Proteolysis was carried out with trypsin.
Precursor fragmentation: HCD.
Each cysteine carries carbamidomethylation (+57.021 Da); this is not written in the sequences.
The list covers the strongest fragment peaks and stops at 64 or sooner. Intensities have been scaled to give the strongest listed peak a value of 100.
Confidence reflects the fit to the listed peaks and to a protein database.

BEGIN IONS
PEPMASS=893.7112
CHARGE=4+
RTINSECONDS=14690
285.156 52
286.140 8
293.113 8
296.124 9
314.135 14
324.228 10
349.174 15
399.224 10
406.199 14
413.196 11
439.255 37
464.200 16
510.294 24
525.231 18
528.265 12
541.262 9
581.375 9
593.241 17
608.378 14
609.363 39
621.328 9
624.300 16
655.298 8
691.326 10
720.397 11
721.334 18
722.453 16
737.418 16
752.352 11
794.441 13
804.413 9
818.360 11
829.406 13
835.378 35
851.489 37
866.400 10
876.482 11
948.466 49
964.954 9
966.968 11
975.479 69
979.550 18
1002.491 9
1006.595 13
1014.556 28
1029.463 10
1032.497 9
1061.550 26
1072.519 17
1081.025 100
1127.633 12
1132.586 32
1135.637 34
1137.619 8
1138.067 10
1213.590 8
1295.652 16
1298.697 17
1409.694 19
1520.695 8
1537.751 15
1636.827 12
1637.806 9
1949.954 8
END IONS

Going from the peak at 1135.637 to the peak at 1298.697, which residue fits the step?
Taking the difference yields 163.060, in agreement with tyrosine (Y), residue mass 163.063.

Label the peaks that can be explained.
y3 +DSK 349.174
y4 +D 464.200
y5 +E 593.241
y6 +K 721.334
y7 +N 835.378
y8 +L 948.466
y9 +I 1061.550
y10 +A 1132.586
y11 +Y 1295.652
y12 +N 1409.694
y13 +Q 1537.751
y14 +V 1636.827
y17 +PSE 1949.954
y17(2+) 975.479
y18(2+) +N 1032.497
y19(2+) +P 1081.025
b3 +GVQ 285.156
b6 +PLL 608.378
b8 +DA 794.441
b10 +VL 1006.595
b11 +E 1135.637
b12 +Y 1298.697
y7-NH3 818.360
y17-NH3(2+) 966.968
y19-NH3(2+) 1072.519
b9-NH3 876.482
int(DAV) 286.140
int(EY) 293.113
int(PSE-H2O) 296.124
int(PSE) 314.135
int(PLL) 324.228
int(LDAV) 399.224
int(LEY) 406.199
int(PLLD) 439.255
int(PLLDA) 510.294
int(PNPSE) 525.231
int(PSEVQ) 541.262
int(PLLDAV) 609.363
int(PNPSEV) 624.300

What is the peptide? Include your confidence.
1. GVQPLLDAVLEYLPNPSEVQNYAILNKEDDSK	0.99

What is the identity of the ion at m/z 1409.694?
m/z 1409.694 is labelled y12, which refers to the last 12 residues (NYAILNKEDDSK), charge 1+.